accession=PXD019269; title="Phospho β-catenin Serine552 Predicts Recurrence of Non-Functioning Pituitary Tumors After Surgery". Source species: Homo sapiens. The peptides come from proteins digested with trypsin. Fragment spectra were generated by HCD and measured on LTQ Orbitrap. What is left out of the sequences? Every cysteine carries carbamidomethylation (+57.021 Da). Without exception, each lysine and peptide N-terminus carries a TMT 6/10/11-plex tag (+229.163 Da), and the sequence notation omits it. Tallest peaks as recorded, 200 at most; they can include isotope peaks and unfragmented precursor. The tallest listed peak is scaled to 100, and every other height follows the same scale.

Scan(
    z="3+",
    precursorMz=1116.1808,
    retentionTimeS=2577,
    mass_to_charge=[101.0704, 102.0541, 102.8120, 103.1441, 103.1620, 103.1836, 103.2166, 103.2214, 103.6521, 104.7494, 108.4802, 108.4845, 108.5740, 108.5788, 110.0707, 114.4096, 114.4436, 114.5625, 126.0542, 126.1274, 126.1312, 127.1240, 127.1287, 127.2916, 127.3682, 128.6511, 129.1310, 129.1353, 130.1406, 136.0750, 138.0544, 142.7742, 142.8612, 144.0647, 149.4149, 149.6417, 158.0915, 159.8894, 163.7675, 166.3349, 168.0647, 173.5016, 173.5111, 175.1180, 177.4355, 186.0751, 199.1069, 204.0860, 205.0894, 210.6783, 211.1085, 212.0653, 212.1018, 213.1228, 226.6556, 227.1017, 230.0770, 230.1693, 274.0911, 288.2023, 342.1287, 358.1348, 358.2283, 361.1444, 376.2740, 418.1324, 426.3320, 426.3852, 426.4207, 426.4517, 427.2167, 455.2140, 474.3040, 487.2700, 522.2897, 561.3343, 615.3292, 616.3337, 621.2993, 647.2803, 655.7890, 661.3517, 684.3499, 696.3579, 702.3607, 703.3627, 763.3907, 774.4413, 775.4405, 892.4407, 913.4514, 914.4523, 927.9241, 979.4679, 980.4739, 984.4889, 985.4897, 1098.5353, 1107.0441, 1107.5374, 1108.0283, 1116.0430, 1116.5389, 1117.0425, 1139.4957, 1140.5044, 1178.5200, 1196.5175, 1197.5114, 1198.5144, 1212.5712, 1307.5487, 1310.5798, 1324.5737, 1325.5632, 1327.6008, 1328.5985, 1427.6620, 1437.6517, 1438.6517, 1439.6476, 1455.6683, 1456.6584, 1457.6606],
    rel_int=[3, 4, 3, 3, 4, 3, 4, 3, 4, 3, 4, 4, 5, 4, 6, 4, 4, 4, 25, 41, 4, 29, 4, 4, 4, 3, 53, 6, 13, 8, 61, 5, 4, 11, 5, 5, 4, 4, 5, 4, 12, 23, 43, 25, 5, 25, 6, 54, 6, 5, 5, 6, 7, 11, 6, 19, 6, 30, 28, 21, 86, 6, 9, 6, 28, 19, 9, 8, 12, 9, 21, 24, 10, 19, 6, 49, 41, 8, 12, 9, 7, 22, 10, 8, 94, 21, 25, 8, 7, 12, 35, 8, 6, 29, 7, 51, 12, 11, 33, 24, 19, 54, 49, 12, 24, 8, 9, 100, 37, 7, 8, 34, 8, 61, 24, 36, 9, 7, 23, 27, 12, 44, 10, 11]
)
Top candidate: QEQSPNANNDQPEDLIQGCSESDSSVLR - secure, 99%
Modifications: only the fixed ones; Formula: C131[13C]4H217N40[15N]O56S; Calculated mass: 3345.5218 Da; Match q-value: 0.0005; Source protein: Nucleosome-remodeling factor subunit BPTF (BPTF, Q12830); Neutral mass: 3345.521 Da
Peak annotations: 1196.52 y11; 702.36 b4; 342.13 int(PED); 1324.57 y12; 129.13 reporter ion; 984.49 b7; 561.33 y5; 1455.67 b11; 615.33 b3; 126.13 reporter ion; 1197.51 y11 isotope; 1327.60 b10; 913.45 b6; 1307.55 y12-NH3; 230.17 tag ion; 127.12 reporter ion; 979.47 y9; 1438.65 b11-NH3; 175.12 y1; 763.39 y7; 455.21 int(PEDL); 1139.50 y10; 1437.65 y13; 703.36 b4 isotope; 288.20 y2; 487.27 b2; 227.10 int(PE); 130.14 reporter ion; 1439.65 b11-NH3 isotope; 892.44 y8; 985.49 b7 isotope; 1098.54 b8; 474.30 y4; 684.35 b4-H2O; 1328.60 b10 isotope; 1178.52 y11-H2O; 358.23 b1; 1212.57 b9; 696.36 int(PEDLIQ); 914.45 b6 isotope; 1310.58 b10-NH3; 1140.50 y10 isotope; 616.33 b3 isotope; 212.10 int(PN); 1198.51 y11 2nd isotope; 1427.66 a11; 980.47 y9 isotope; 129.14 reporter ion; 199.11 int(PE-CO); 358.13 int(NDQ); 230.08 int(ND); 102.05 Imm-E; 126.13 reporter ion; 158.09 y1-NH3; 127.13 reporter ion; 101.07 Imm-Q